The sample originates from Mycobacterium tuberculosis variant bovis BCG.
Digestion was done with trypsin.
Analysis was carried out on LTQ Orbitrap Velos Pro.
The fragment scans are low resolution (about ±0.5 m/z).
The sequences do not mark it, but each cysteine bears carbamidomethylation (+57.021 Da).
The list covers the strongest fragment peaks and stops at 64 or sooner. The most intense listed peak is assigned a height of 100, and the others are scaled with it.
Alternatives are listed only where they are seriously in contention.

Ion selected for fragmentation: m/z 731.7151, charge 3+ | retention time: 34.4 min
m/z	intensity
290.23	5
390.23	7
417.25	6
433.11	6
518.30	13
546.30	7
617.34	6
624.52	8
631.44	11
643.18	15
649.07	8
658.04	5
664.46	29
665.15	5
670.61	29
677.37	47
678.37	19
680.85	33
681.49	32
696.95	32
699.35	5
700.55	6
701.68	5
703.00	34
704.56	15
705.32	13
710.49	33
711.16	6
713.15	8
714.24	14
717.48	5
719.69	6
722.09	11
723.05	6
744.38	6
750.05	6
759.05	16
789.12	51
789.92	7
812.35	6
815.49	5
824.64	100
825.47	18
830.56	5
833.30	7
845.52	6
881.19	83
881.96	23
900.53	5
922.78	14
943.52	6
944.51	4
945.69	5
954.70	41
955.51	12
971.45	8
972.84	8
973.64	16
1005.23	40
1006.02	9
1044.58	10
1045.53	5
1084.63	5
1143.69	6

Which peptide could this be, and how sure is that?
SPTM(ox)LATDLSLRVDPIYER [99%]

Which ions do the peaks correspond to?
824.64 = y14^2, 881.19 = y15^2, 789.12 = y13^2, 677.37 = y5, 954.70 = y16^2, 1005.23 = y17^2, 703.00 = y18^3, 680.85 = y11^2, 670.61 = y17^3, 678.37 = y5 M+1, 759.05 = b14^2, 643.18 = b12-H2O^2 or b12-NH3^2, 518.30 = a5, 1044.58 = y18-H2O^2, 624.52 = y10^2, 833.30 = b8, 546.30 = b5, 617.34 = b6, 433.11 = b4

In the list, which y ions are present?
y5, y10, y11, y13, y14, y15, y16, y17 and y18.

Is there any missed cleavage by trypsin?
Count: 1. Location: after R12.

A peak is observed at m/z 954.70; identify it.
What appears at m/z 954.70 is y16^2, namely the last 16 residues (MLATDLSLRVDPIYER), charge 2+.

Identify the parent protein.
Catalase-peroxidase (katG, P9WIE5), residues 374 to 392.